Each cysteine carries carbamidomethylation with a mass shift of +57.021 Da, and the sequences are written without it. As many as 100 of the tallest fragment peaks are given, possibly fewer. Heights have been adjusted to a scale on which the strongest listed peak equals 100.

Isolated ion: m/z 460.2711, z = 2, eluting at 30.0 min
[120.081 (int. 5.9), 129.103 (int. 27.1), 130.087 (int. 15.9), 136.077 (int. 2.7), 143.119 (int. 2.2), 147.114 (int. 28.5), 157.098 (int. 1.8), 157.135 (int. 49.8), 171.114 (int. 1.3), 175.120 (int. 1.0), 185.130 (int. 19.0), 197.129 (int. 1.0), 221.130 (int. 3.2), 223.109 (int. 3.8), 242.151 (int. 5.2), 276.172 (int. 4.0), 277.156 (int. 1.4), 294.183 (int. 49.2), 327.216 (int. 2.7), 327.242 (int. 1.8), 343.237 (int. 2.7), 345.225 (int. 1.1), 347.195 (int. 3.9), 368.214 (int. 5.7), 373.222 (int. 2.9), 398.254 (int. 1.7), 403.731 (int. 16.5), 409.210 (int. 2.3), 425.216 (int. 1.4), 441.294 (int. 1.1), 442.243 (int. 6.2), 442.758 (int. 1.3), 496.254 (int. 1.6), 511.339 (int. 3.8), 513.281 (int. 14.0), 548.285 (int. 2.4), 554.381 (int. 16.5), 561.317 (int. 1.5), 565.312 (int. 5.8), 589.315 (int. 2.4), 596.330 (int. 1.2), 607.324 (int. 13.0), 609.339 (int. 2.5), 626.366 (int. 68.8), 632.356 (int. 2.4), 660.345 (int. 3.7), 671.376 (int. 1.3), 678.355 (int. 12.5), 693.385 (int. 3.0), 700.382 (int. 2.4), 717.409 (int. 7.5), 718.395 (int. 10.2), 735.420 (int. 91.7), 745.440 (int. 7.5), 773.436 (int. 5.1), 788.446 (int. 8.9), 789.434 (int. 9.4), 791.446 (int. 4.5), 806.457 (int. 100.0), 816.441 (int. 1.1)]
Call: LAGIRDFK
P(correct): 99%
Also possible: nothing close
Mods: none
Chemical formula: C42H70N12O11
Calculated mass: 918.5287 Da
Precursor mass error: -1.1 ppm
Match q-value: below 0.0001
Neutral mass: 918.528 Da
Order not shown by the fragments: none
Explained peaks: immonium F = 120.08, y1-H2O = 129.10, y1-NH3 = 130.09, internal-GI-CO = 143.12, y1 = 147.11, a2 = 157.14, internal-GI = 171.11, b2 = 185.13, b3 = 242.15, y2-H2O = 276.17, y2-NH3 = 277.16, y2 = 294.18, internal-GIR = 327.22, y6++ = 368.21, internal-AGIR = 398.25, y7++ = 403.73, y3 = 409.21, internal-GIRD = 442.24, b5 = 511.34, y4-NH3 = 548.29, y4 = 565.31, b6-NH3 = 609.34, b6 = 626.37, y6-H2O = 717.41, y6-NH3 = 718.40, y6 = 735.42, a7 = 745.44, b7 = 773.44, y7-H2O = 788.45, y7-NH3 = 789.43, y7 = 806.46

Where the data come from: The digestion used trypsin. Mass spectrometer Orbitrap Exploris 480, fragmentation HCD.